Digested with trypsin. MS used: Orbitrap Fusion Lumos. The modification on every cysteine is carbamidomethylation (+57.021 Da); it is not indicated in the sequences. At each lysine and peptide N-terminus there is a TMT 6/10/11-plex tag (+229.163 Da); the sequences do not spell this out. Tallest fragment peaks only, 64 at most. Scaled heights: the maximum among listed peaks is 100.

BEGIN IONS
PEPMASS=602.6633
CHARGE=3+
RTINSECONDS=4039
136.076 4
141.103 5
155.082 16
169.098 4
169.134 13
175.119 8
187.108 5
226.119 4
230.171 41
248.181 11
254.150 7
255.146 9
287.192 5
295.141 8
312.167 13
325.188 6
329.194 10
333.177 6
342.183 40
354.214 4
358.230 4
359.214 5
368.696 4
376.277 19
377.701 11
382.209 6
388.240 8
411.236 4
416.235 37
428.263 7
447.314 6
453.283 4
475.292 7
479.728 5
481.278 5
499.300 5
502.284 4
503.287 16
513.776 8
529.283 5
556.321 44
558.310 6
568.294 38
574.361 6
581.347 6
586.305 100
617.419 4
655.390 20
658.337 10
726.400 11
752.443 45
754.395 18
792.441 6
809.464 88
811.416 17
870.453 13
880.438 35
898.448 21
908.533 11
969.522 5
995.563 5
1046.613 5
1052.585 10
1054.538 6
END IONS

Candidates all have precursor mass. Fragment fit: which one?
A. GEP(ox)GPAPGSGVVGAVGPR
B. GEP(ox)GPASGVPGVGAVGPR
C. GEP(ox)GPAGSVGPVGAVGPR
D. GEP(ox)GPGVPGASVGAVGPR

It is C, GEP(ox)GPAGSVGPVGAVGPR. Matched fragment ions of the b and y series: 12 for A, 15 for B, 19 for C and 10 for D.

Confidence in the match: 90%
Peak annotations: 586.305 b4, 809.464 y9, 752.443 y8, 556.321 y6, 230.171 tag ion, 568.294 b4-H2O, 416.235 b2, 880.438 b8-H2O, 898.448 b8, 655.390 y7, 754.395 b6, 811.416 b7, 155.082 internal GP, 870.453 a8, 312.167 y3-NH3, 726.400 a6, 908.533 y10, 1052.585 y12, 329.194 y3, 255.146 y2-NH3, 388.240 a2, 175.119 y1, 254.150 internal VGP, 428.263 y4, 1054.538 b10, 558.310 a4, 792.441 y9-NH3, 325.188 internal PVGA, 141.103 internal PA-CO, 287.192 b1, 995.563 y11, 187.108 internal SV, 529.283 b3, 499.300 y5, 481.278 internal PVGAVG, 169.098 internal PA, 411.236 y4-NH3, 226.119 internal GPA